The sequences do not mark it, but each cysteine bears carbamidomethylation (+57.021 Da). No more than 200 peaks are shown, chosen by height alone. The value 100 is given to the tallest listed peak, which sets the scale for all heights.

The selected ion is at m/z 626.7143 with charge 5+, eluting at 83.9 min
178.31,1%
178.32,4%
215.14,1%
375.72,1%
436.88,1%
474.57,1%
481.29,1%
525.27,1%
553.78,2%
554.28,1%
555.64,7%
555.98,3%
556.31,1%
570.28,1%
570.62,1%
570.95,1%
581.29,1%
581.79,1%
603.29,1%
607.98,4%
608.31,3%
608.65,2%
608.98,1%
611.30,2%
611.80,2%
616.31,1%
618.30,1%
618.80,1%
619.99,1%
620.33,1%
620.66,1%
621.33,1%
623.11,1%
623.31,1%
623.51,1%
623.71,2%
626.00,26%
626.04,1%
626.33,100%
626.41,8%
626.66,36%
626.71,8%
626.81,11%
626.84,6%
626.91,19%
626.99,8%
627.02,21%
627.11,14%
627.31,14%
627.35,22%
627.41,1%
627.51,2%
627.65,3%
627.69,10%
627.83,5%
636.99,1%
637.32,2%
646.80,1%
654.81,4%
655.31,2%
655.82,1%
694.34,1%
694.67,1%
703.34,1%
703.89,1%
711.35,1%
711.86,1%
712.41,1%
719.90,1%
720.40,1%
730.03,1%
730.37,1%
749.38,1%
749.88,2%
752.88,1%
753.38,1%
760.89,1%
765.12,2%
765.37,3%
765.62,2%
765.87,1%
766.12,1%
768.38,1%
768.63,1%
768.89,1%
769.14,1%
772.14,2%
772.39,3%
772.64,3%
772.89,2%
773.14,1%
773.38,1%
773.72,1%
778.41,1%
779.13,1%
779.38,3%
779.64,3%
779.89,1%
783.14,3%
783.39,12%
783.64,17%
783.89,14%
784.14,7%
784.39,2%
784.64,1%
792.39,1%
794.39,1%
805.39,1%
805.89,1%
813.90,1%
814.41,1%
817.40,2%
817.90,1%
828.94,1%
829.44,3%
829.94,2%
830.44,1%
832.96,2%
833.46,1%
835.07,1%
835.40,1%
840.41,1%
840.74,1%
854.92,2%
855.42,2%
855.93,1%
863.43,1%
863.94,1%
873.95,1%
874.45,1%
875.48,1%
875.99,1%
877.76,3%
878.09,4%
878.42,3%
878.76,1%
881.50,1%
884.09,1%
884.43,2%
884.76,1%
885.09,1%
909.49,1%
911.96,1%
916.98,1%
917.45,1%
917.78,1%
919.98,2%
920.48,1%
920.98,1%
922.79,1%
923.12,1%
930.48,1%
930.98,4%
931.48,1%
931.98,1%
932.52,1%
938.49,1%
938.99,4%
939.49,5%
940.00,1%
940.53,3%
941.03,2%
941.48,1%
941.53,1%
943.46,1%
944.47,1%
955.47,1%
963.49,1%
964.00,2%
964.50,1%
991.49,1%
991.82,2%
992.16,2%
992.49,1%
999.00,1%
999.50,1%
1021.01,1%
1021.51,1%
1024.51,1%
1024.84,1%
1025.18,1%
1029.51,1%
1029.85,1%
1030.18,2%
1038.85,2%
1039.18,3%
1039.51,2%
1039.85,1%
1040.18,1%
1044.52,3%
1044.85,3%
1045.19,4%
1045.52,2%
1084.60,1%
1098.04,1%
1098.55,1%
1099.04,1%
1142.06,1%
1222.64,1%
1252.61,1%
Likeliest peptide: HLNVFEGEQVNRGEVISDGPSDPHDILR [99%]
Modifications: none; Monoisotopic mass: 3128.5275 Da; Error: +2.4 ppm; Share of listed intensity explained: 26%; Backbone bonds with an ion: 15 of 27; Order taken from the database: H1-V4, E6-E8, Q9-N11, R12-G13, S21-D22, P23-H24, D25-L27
Fragment matches: 375.72: y6++; 436.88: y12+++; 474.57: y13+++; 481.29: c4+; 525.27: y9++; 553.78: y10++; 554.28: y10++ isotope; 570.28: b15+++; 570.62: b15+++ isotope; 570.95: b15+++ 2nd isotope; 603.29: z11++; 607.98: b16+++; 608.31: b16+++ isotope; 608.65: b16+++ 2nd isotope; 608.98: b16+++ 3rd isotope; 611.30: y11++; 611.80: y11++ isotope; 616.31: z17+++; 623.11: precursor-H2O^5; 623.31: precursor-NH3^5; 623.51: precursor-NH3^5 isotope; 623.71: precursor-NH3^5 2nd isotope; 626.71: precursor^5; 626.91: precursor^5 isotope; 627.11: precursor^5 2nd isotope; 627.31: precursor^5 3rd isotope; 636.99: b17+++; 637.32: b17+++ isotope; 646.80: z12++; 654.81: y12++; 655.31: y12++ isotope; 655.82: y12++ 2nd isotope; 694.34: b19+++; 694.67: b19+++ isotope; 703.34: z13++; 711.35: y13++; 711.86: y13++ isotope; 730.03: z20+++; 730.37: z20+++ isotope; 749.38: c13++; 749.88: c13++ isotope; 752.88: z14++; 753.38: z14++ isotope; 760.89: y14++; 783.14: precursor++++; 805.39: b14++; 805.89: b14++ isotope; 813.90: c14++; 814.41: c14++ isotope; 817.40: z15++; 817.90: z15++ isotope; 835.07: z23+++; 835.40: z23+++ isotope; 840.41: y23+++; 840.74: y23+++ isotope; 854.92: b15++; 855.42: b15++ isotope; 855.93: b15++ 2nd isotope; 863.43: c15++; 863.94: c15++ isotope; 877.76: c24+++; 878.09: c24+++ isotope; 878.42: c24+++ 2nd isotope; 878.76: c24+++ 3rd isotope; 884.09: z24+++; 884.43: z24+++ isotope; 884.76: z24+++ 2nd isotope; 885.09: z24+++ 3rd isotope; 919.98: c16++; 920.48: c16++ isotope; 920.98: c16++ 2nd isotope; 943.46: c8+; 944.47: c8+ isotope; 963.49: c17++; 964.00: c17++ isotope; 964.50: c17++ 2nd isotope; 991.49: c27+++; 991.82: c27+++ isotope; 992.16: c27+++ 2nd isotope; 992.49: c27+++ 3rd isotope; 1021.01: c18++; 1021.51: c18++ isotope; 1098.04: c20++; 1098.55: c20++ isotope; 1099.04: c20++ 2nd isotope

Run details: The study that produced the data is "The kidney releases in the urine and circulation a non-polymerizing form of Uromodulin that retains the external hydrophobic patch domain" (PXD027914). Experimental condition: organism: Homo sapiens; method: Orbitrap Fusion Lumos, trypsin digest, EThcD. Proteins were proteolysed with trypsin. The experiment used EThcD for fragmentation.